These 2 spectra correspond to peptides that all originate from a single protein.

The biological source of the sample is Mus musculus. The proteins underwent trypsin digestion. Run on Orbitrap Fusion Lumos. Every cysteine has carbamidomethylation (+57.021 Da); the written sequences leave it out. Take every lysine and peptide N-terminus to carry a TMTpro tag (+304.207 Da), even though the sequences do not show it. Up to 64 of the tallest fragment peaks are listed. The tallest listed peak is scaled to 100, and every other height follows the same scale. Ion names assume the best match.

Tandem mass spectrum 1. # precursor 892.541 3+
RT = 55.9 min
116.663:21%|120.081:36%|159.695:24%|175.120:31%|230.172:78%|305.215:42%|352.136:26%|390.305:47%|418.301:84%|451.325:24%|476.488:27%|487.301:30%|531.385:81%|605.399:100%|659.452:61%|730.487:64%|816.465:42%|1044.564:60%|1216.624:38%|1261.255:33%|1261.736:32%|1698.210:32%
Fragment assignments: 175.120 y1 +R, 487.301 y4 +AIQ, 816.465 y7 +SIE, 1044.564 y9 +VE, 1216.624 y11 +GD, 418.301 b1 +L, 531.385 b2 +I, 659.452 b3 +Q, 730.487 b4 +A, 390.305 a1, 305.215 cleaved tag
Suggested sequence: LIQALALKGDVESIEAIQR (prob. 99%)

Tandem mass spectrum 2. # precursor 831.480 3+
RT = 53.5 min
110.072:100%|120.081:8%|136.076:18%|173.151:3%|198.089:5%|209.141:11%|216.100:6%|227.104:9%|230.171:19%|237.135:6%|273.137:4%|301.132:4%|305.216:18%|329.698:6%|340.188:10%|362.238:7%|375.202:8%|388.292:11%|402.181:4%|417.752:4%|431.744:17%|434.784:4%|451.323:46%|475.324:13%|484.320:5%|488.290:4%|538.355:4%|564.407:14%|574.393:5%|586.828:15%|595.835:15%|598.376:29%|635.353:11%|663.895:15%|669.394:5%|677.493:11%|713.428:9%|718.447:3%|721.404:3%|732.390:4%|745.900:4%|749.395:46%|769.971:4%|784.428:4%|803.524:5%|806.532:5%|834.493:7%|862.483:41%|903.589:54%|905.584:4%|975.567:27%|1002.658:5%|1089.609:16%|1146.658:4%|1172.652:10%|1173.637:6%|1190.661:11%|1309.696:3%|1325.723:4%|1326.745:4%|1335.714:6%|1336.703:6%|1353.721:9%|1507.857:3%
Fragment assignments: 451.323 y1 +K, 564.407 y2 +I, 677.493 y3 +L, 806.532 y4 +E, 903.589 y5 +P, 1002.658 y6 +V, 362.238 b1 +G, 475.324 b2 +I, 635.353 b3 +C, 749.395 b4 +N, 862.483 b5 +L, 975.567 b6 +L, 1089.609 b7 +N, 1190.661 b8 +T, 1353.721 b9 +Y, 745.900 b10++ +H, 1172.652 b8-H2O, 1173.637 b8-NH3, 1335.714 b9-H2O, 1336.703 b9-NH3, 721.404 a4, 834.493 a5, 1325.723 a9, 198.089 internal NT-H2O, 209.141 internal HV-CO, 216.100 internal NT, 227.104 internal PE, 237.135 internal HV, 273.137 internal YH-CO, 301.132 internal YH, 340.188 internal PEL, 402.181 internal TYH, 110.072 H immonium, 136.076 Y immonium, 305.216 cleaved tag
Suggested sequence: GICNLLNTYHVPELIK (prob. 99%)

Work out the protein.
Leucine-rich PPR motif-containing protein, mitochondrial (Lrpprc, Q6PB66).

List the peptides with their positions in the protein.
GICNLLNTYHVPELIK (624-639), LIQALALKGDVESIEAIQR (1144-1162).

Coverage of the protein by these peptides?
Residue count: 35 covered of 1392 total (3%).